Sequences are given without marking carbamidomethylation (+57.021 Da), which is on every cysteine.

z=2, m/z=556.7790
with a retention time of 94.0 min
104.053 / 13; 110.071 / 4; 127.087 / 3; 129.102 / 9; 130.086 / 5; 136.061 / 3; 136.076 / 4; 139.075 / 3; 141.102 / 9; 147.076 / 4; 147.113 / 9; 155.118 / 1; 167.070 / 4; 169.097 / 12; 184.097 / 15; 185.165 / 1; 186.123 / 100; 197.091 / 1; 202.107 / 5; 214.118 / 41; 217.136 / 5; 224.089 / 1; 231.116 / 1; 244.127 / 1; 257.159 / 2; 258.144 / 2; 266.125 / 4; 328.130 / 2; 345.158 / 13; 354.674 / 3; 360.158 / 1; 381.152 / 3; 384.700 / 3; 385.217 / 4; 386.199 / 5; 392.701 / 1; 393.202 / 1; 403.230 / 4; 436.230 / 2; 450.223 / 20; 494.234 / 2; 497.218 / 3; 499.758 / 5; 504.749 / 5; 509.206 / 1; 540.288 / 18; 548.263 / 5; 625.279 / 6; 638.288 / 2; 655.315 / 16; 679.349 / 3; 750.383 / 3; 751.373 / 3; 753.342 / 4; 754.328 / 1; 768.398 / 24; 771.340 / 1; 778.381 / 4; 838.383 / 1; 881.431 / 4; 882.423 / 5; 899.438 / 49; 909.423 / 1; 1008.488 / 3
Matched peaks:
y1 +K: 147.11
y3 +QQ: 403.23
y4 +H: 540.29
y5 +D: 655.32
y6 +I: 768.40
y6^2: 384.70
y7 +M: 899.44
y7^2: 450.22
y8^2 +V: 499.76
b2 +NV: 214.12
b3 +M: 345.16
b7: 838.38
y1-H2O: 129.10
y1-NH3: 130.09
y2-H2O: 257.16
y2-NH3: 258.14
y3-H2O: 385.22
y3-NH3: 386.20
y5-NH3: 638.29
y6-H2O: 750.38
y6-NH3: 751.37
y7-H2O: 881.43
b2-NH3: 197.09
b3-NH3: 328.13
a2: 186.12
precursor-NH3^2: 548.26
int. VM: 231.12
int. HQ: 266.13
int. MID: 360.16
int. DHQ: 381.15
int. IDHQ: 494.23
int. MIDH: 497.22
int. DHQQ: 509.21
imm(M): 104.05
imm(H): 110.07
Suggested sequence: NVMIDHQQK, probability 0.99
Elemental formula: C46H77N15O15S
Calculated monoisotopic mass: 1111.5444 Da
Explained intensity: 77%
Neutral mass: 1111.543 Da
Order not fixed by the main ion series: none

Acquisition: Sample organism: Homo sapiens. Experimental condition: extract: multidrug inhibitor bead kinase enrichment; method: 2 m monolithic silica-C18 column, Q Exactive. Fragmentation technique: HCD.